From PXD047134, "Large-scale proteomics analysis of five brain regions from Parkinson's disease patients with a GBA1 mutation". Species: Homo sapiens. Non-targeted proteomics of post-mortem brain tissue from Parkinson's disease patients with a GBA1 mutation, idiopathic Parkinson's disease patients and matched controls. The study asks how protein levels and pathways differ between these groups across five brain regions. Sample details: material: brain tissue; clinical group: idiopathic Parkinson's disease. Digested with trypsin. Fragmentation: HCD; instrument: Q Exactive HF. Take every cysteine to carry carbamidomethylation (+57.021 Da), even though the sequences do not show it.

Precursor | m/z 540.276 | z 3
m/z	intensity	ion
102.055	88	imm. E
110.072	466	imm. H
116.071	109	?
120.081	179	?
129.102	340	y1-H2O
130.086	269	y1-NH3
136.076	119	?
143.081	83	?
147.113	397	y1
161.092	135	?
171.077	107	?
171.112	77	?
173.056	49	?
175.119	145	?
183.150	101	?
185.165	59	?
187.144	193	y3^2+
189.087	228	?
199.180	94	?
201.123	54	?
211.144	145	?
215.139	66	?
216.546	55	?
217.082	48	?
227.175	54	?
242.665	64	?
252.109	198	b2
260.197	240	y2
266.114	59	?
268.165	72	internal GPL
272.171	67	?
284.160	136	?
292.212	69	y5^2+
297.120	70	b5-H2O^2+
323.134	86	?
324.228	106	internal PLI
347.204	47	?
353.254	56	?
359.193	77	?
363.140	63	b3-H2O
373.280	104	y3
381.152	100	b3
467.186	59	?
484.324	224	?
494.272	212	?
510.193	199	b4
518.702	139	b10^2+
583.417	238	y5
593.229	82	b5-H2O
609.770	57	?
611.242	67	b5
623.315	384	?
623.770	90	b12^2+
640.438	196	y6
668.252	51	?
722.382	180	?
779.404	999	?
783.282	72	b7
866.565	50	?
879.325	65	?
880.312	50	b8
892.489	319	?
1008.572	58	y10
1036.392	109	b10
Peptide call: HNEETGDN[Ammonia-loss]VGPLIIK
Confidence: medium
Close rivals: -
Neutral mass: 1617.806 Da